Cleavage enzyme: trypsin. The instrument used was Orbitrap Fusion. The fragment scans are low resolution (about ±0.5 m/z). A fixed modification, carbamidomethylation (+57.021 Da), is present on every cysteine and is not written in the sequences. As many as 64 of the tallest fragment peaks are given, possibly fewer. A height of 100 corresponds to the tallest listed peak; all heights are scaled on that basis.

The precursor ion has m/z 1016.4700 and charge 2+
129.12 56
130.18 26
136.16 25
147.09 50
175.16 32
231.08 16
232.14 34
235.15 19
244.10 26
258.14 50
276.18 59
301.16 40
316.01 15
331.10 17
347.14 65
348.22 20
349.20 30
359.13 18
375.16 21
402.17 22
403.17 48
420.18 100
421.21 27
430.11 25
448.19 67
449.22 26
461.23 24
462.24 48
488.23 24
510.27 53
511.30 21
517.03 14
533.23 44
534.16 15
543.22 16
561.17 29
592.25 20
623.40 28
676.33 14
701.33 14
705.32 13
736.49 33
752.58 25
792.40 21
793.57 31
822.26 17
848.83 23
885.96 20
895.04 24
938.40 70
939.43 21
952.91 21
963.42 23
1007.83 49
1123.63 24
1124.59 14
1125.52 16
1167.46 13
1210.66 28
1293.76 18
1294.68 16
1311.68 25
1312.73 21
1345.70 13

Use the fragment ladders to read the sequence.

With a charge of 2+, the precursor at m/z 1016.4700 amounts to 2030.925 Da as a neutral molecule.

With water plus a proton (19.018) as the starting point, the y ladder from the C-terminus reads:
y1 147.09: +128.07 = K/Q
y2 276.18: +129.09 = E
y3 347.14: +70.96 = A
y4 510.27: +163.13 = Y
y5 623.40: +113.13 = L/I
y? 938.40: +315.00 = a mass that would fit E + W
y? 1123.63: +185.23 = a mass that would fit A + N, or G + K/Q
y? 1210.66: +87.03 = S
y? 1311.68: +101.02 = T
How far from the last y ion to MH+? 720.25 = a gap of unknown composition

Series: b; read from: N-terminus; start: a proton (1.007):
b? 129.12: +128.11 = a mass that would fit K/Q, or A + G
b? 244.10: +114.98 = D
b? 301.16: +57.06 = G
b? 448.19: +147.03 = F
b? 561.17: +112.98 = L/I
b? 822.26: +261.09 = a mass that would fit C(+57.02) + T, or F + N, or M(+15.99) + N

From b 561.17, y 1311.68 and the neutral mass: 160.09 = C(+57.02)

These steps get as far as <gap 128.11>DGFLCTS<gap 185.23><gap 315.00>LYAE(K/Q), leaving the gaps open. I and L are not distinguished.

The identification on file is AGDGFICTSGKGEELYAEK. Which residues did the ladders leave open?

- AG: calculated 128.059, observed 128.11
- GK: calculated 185.116, observed 185.23
- GEE: calculated 315.107, observed 315.00
Peptide mass: 2030.926 Da (calculated).

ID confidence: 0.99
Fragment matches: 147.09 y1 | 276.18 y2 | 347.14 y3 | 510.27 y4 | 623.40 y5 | 938.40 y8 | 1123.63 y10 | 1210.66 y11 | 1311.68 y12 | 736.49 y13++ | 895.04 y16++ | 129.12 b2 | 244.10 b3 | 301.16 b4 | 448.19 b5 | 561.17 b6 | 822.26 b8 | 705.32 b14++ | 258.14 y2-H2O | 430.11 b5-H2O | 543.22 b6-H2O | 420.18 a5 | 1007.83 precursor-H2O++ | 136.16 imm Y | 449.22 b5 13C | 511.30 y4 13C | 939.43 y8 13C | 1124.59 y10 13C | 1312.73 y12 13C